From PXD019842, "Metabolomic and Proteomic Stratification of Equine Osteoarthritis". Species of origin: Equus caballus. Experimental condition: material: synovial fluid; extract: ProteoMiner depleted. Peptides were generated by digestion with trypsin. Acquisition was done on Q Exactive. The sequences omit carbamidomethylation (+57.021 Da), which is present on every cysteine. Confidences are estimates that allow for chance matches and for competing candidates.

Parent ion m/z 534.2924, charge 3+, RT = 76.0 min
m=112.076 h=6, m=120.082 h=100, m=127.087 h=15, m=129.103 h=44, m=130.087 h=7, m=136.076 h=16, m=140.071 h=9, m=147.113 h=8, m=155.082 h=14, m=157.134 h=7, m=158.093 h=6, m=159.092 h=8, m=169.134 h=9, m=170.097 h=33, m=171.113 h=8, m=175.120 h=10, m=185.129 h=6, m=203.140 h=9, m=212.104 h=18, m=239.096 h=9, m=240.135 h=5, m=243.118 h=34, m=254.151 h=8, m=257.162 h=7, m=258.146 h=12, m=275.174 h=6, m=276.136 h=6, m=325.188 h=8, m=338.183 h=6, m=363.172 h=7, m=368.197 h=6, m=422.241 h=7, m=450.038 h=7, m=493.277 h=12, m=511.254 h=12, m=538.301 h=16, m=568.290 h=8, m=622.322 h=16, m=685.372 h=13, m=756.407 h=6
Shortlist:
  GPVAGWINALEAFQK (firm)
Molecular formula: C75H113N19O20; Calculated monoisotopic mass: 1599.8409 Da; Precursor error: +9.0 ppm; Share of listed intensity explained: 56%; Bond coverage: 9 of 14; Observed mass: 1599.855 Da
Assignments: 120.082 -> immonium F; 129.103 -> y_1-H2O+; 622.322 -> y_5+; 127.087 -> a_2+; 155.082 -> b_2+; 493.277 -> y_4+; 258.146 -> y_2-NH3+; 171.113 -> int. VA; 147.113 -> y_1+; 159.092 -> immonium W; 568.290 -> b_6+; 325.188 -> b_4+; 254.151 -> b_3+; 422.241 -> y_3+; 157.134 -> int. AL-CO; 257.162 -> y_2-H2O+; 130.087 -> y_1-NH3+; 276.136 -> int. FQ; 185.129 -> int. AL; 275.174 -> y_2+